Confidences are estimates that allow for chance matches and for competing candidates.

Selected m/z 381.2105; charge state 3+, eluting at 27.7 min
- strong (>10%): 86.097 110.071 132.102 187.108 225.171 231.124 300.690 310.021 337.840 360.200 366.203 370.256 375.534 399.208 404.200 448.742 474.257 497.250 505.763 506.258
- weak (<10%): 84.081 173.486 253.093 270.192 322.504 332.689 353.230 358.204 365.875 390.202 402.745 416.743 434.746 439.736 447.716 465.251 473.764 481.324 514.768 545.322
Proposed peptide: RLM[Oxidation]KHDVNL
Reliability: secure, 99%
Other contenders: none
PTMs: oxidation on M3; Chemical formula: C48H84N16O14S; Theoretical neutral mass: 1140.6074 Da; Cleavages seen: 5 of 8; Species: Homo sapiens
Assigned peaks: imm. K-NH3 = 84.081, imm. L/I = 86.097, imm. H = 110.071, y1 = 132.102, HD internal = 253.093, b2 = 270.192, b5-H2O++ = 332.689, b3-CH4SO = 353.230, precursor-NH3+++ = 375.534, b6-H2O++ = 390.202, b6++ = 399.208, b7-H2O++ = 439.736, b7++ = 448.742, b4-CH4SO = 481.324, b8-NH3++ = 497.250, b8++ = 505.763, b4 = 545.322

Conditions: Sample species: Homo sapiens. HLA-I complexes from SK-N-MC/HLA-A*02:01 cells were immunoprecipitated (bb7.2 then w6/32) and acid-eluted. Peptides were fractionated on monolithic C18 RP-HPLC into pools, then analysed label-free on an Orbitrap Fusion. Undigested sample; no protease applied. Spectra from Orbitrap Fusion, fragmentation method HCD.